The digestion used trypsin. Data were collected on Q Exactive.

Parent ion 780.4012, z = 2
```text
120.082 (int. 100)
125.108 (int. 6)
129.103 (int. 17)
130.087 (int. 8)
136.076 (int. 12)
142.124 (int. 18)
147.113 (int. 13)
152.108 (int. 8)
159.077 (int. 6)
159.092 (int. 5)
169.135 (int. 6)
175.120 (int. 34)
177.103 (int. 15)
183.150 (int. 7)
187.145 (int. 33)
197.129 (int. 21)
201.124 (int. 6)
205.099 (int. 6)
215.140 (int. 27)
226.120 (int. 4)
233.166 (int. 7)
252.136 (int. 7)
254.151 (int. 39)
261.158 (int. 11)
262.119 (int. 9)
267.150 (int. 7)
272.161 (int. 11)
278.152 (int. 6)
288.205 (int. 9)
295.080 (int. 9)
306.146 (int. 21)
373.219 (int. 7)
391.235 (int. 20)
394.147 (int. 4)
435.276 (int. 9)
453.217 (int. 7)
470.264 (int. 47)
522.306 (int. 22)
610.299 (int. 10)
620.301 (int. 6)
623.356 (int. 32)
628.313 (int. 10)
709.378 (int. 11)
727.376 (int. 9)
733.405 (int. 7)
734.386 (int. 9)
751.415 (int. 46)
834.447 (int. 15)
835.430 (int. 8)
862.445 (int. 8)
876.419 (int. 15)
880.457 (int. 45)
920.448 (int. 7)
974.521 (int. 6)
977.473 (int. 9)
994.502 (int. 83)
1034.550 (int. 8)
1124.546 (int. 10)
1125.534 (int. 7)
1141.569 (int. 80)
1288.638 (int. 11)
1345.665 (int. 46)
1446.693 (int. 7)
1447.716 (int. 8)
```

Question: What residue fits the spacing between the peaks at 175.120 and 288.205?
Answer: The distance between the peaks is 113.085, which fits the residue mass of leucine or isoleucine (L/I), 113.084.

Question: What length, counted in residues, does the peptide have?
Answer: It contains 13 residues.

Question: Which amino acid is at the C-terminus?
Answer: Arginine, R.

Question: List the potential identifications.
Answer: {"LTGFFNEQTSFLR": 0.99}

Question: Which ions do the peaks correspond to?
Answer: y1 +R (175.12); y2 +L (288.21); y3 +F (435.28); y4 +S (522.31); y5 +T (623.36); y6 +Q (751.42); y7 +E (880.46); y8 +N (994.50); y9 +F (1141.57); y10 +F (1288.64); y11 +G (1345.67); b2 +LT (215.14); b3 +G (272.16); b10 (1125.53); y6-H2O (733.41); y6-NH3 (734.39); y7-H2O (862.45); y8-NH3 (977.47); y9-NH3 (1124.55); b2-H2O (197.13); b3-H2O (254.15); a2 (187.15); int. TG (159.08); int. GF-CO (177.10); int. GF (205.10); int. FN (262.12); int. TGF (306.15); int. TGFF (453.22); Imm-F (120.08)